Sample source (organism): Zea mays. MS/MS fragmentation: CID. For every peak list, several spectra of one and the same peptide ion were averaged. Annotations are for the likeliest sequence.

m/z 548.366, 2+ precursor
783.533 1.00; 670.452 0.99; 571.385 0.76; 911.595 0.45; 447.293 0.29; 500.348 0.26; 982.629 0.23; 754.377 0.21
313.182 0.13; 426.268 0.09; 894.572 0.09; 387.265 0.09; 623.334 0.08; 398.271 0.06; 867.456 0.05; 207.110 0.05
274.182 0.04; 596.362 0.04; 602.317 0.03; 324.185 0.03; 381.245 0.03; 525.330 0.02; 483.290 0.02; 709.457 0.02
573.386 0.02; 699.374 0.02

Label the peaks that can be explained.
274.182 is y(2) +VR | 387.265 is y(3) +L | 500.348 is y(4) +L | 571.385 is y(5) +A | 670.452 is y(6) +V | 783.533 is y(7) +L | 911.595 is y(8) +Q | 982.629 is y(9) +A | 313.182 is b(3) +LAQ | 426.268 is b(4) +L | 525.330 is b(5) +V | 596.362 is b(6) +A | 709.457 is b(7) +L | 894.572 is y(8)-NH3 | 398.271 is a(4)

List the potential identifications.
LAQLVALLVR
How sure: 99%
Other possibilities: none